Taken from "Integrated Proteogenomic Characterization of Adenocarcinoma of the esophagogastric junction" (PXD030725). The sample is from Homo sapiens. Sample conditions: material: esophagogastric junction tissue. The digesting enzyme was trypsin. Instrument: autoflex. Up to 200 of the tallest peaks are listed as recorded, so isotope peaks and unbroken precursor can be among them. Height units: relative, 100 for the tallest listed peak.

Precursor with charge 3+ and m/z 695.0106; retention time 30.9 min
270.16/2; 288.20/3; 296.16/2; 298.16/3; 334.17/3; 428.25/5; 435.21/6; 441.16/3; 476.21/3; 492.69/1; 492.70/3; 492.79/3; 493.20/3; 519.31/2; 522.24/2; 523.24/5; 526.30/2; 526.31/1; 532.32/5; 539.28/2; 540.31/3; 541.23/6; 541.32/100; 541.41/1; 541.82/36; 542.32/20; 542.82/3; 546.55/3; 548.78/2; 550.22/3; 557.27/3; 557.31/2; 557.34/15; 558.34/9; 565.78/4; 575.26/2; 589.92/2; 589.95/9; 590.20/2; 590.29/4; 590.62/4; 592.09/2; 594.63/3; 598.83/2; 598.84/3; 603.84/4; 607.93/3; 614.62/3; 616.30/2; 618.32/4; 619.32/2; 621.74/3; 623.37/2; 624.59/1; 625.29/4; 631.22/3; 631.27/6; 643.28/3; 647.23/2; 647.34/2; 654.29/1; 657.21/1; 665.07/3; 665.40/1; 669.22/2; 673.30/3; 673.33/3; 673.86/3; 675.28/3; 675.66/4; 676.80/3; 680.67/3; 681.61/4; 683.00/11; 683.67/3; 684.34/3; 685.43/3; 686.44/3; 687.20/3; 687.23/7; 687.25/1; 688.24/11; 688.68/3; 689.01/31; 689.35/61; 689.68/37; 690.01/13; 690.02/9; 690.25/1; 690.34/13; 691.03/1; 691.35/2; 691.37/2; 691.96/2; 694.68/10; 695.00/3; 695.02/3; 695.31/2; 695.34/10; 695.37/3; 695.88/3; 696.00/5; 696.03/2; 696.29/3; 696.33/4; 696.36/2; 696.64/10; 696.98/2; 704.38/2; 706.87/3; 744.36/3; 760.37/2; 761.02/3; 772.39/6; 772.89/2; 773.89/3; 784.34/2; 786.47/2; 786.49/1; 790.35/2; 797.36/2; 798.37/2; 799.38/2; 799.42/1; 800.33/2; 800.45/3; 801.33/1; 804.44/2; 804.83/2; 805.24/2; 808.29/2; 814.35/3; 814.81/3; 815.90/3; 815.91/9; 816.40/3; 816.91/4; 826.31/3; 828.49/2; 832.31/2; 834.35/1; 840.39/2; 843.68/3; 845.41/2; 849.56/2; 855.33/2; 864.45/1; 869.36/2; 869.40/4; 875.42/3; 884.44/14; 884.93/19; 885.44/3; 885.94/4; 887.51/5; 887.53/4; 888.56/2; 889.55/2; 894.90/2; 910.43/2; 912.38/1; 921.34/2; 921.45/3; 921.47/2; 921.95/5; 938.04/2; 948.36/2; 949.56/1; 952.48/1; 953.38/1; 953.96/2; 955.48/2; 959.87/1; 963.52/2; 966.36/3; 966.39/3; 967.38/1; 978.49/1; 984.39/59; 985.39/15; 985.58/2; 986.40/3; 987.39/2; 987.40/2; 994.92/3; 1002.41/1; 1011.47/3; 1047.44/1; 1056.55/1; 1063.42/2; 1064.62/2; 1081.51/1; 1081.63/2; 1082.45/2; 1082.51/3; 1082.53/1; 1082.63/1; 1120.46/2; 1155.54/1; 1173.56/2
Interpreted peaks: 296.16 -> internal-PPT, 298.16 -> b2-18, 435.21 -> b3-18, 492.70 -> b8-18^2, 492.79 -> y9^2, 493.20 -> b8-18^2 iso1, 522.24 -> b4-18, 532.32 -> y10-18^2, 540.31 -> y5-17, 541.23 -> b9-18^2, 541.32 -> y10^2, 541.82 -> y10^2 iso1, 542.32 -> y10^2 iso2, 542.82 -> y10^2 iso3, 550.22 -> b9^2, 557.34 -> y5, 558.34 -> y5 iso1, 598.84 -> y11^2, 647.34 -> y12-18^2, 685.43 -> y6, 689.01 -> prec-18^3, 689.35 -> prec-17^3, 689.68 -> prec-17^3 iso1, 690.01 -> prec-17^3 iso2, 690.34 -> prec-17^3 iso3, 695.02 -> prec^3, 706.87 -> y13^2, 772.39 -> y14^2, 772.89 -> y14^2 iso1, 786.47 -> y7, 815.91 -> y15^2, 869.36 -> b7-18, 875.42 -> y16-18^2, 884.44 -> y16^2, 887.53 -> y8, 910.43 -> b16-18^2, 984.39 -> b8-18, 985.39 -> b8-18 iso1, 986.40 -> b8-18 iso2, 987.40 -> b8-18 iso3, 1002.41 -> b8, 1064.62 -> y10-17, 1081.63 -> y10
Proposed sequence: W(ox)LHSMTDDPPTTKPLTAR
Match confidence: possible, 55%
Competing matches: WLHSM(ox)TDDPPTTKPLTAR - possible, 40%